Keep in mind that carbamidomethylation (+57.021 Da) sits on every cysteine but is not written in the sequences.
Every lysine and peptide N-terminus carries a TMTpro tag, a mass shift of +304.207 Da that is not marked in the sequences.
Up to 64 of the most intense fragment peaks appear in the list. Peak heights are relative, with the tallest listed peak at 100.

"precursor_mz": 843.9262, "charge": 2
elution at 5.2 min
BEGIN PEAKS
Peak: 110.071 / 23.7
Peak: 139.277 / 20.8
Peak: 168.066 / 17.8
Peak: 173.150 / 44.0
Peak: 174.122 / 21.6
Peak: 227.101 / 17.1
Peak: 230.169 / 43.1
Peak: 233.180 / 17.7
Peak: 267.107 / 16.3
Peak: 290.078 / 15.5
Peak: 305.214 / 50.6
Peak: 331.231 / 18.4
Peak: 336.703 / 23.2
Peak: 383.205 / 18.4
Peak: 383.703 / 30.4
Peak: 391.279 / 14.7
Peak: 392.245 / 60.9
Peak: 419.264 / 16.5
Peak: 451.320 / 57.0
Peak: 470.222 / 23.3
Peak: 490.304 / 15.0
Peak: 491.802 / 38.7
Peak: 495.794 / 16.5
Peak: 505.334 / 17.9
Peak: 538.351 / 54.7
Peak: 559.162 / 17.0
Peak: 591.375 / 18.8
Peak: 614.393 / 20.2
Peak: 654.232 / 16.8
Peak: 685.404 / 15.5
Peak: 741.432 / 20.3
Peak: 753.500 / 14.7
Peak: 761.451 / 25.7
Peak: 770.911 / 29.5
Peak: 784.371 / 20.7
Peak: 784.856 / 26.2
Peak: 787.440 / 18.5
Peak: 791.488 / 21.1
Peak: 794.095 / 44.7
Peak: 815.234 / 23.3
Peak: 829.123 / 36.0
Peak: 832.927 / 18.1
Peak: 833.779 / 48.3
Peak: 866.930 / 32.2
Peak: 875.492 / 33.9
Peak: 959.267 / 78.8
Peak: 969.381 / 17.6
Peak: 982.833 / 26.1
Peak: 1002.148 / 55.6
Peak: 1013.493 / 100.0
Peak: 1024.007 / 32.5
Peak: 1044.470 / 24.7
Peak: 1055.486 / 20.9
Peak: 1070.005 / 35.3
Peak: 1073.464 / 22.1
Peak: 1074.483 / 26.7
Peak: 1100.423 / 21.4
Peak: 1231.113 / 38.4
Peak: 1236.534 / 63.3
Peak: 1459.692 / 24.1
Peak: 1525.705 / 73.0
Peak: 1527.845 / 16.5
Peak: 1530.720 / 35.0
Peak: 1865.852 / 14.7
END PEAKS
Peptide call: SMCENFYK
Confidence in the match: 90%
Calculated monoisotopic mass: 1685.8402 Da; Explained intensity: 16%; Bond coverage: 5 of 7; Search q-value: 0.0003; Protein: Synaptojanin-1 (SYNJ1, O43426); Location: 519-526; Protein's organism: Homo sapiens; Observed mass: 1685.838 Da
Ion assignments: 1236.534 b7; 392.245 b1; 451.320 y1; 305.214 cleaved tag; 875.492 y4; 761.451 y3; 1073.464 b6

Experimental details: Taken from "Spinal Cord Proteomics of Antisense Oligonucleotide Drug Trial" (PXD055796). Organism: Homo sapiens. Conditions of this sample: run type: fraction series; material: spinal cord tissue; extract: high-pH reversed-phase peptide fraction; fraction: 87. Proteolytic enzyme: trypsin. Precursors were fragmented using HCD; instrument: Orbitrap Astral.